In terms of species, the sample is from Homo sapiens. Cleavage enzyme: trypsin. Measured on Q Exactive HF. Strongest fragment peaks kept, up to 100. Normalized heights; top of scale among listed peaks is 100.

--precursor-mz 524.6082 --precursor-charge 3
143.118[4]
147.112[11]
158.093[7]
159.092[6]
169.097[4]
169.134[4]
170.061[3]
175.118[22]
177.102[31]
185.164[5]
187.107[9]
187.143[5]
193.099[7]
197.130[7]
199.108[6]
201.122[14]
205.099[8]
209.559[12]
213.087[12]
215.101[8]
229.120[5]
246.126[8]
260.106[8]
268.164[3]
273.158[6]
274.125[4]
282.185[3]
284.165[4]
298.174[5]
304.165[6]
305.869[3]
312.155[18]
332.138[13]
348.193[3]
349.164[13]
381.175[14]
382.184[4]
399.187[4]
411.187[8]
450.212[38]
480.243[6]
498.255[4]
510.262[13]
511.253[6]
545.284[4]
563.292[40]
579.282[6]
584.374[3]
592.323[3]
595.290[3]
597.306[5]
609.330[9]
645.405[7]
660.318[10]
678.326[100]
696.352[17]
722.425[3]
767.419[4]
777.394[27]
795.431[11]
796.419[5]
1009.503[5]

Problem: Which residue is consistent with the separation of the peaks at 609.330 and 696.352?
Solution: A residue mass of 87.032, that of serine (S), matches the observed gap of 87.022.

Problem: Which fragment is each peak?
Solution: y1 175.118, y2 349.164, y3 450.212, y4 563.292, y5 678.326, y6 777.394, b2 197.130, b3 298.174, b5 510.262, b6 609.330, b7 696.352, b8 795.431, b10 1009.503, y1-NH3 158.093, y2-NH3 332.138, y4-H2O 545.284, y5-H2O 660.318, a2 169.134, internal VS-H2O 169.097, internal VS 187.107, internal PT 199.108, internal DL-CO 201.122, internal PD 213.087, internal DV 215.101, internal DL 229.120, internal PDV 312.155, internal PDVS 399.187, internal PTPD 411.187, internal PDVSV 498.255

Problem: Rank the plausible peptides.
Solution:
- VPTPDVSVVDLTC[Propionamide]R [0.90]